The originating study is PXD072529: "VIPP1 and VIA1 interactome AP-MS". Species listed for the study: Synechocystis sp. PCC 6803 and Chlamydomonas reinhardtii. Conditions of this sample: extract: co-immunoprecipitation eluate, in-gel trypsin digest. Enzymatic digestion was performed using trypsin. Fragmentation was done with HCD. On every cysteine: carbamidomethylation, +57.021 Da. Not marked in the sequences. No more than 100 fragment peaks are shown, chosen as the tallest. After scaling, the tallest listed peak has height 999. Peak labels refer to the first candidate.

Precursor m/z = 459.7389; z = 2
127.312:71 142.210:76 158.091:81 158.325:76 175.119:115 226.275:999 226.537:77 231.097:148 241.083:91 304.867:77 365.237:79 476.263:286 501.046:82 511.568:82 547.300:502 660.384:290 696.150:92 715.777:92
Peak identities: y1 +R (175.119) | y4 +GLM (476.263) | y5 +A (547.300) | y6 +L (660.384) | y1-NH3 (158.091) | b2-H2O (241.083) | a2 (231.097)
Proposed sequence: EELAGLMR
P(correct): 99%
Modified residues: none
Chemical formula: C38H67N11O13S
Backbone bonds with an ion: 4 of 7
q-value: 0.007
Measured neutral mass: 917.463 Da
Order taken from the database: G5-M7